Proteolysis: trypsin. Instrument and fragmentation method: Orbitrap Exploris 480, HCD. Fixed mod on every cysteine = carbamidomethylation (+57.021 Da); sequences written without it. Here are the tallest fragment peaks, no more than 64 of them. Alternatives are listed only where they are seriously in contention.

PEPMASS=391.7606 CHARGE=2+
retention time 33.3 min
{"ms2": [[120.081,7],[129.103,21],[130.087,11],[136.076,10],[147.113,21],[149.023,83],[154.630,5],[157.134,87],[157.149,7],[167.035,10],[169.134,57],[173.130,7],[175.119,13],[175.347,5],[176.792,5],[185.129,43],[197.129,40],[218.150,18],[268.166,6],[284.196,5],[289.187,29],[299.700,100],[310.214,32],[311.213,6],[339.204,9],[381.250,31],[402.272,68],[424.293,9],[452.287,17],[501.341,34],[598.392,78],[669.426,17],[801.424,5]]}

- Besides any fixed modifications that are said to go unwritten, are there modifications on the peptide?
  No, there is none to report.

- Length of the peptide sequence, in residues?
  Number of residues: 8.

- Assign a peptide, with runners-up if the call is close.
  IAPVLAAK (prob. 99%)

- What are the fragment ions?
  129.103: y1-H2O
130.087: y1-NH3
147.113: y1
157.134: a2
169.134: PV-CO internal
185.129: b2
197.129: PV internal
218.150: y2
268.166: APV internal
284.196: VLA internal
289.187: y3
299.700: y6++
310.214: PVL internal
381.250: b4
402.272: y4
452.287: PVLAA internal
501.341: y5
598.392: y6
669.426: y7

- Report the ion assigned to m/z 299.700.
  m/z 299.700 corresponds to y6++, i.e. the last 6 residues (PVLAAK), charge 2+.

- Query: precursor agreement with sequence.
  Calc. m/z 391.7604, error +0.6 ppm.

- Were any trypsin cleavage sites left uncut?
  None were missed.

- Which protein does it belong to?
  Glutamine amidotransferase-like class 1 domain-containing protein 3, mitochondrial (GATD3, P0DPI2), residues 178 to 185.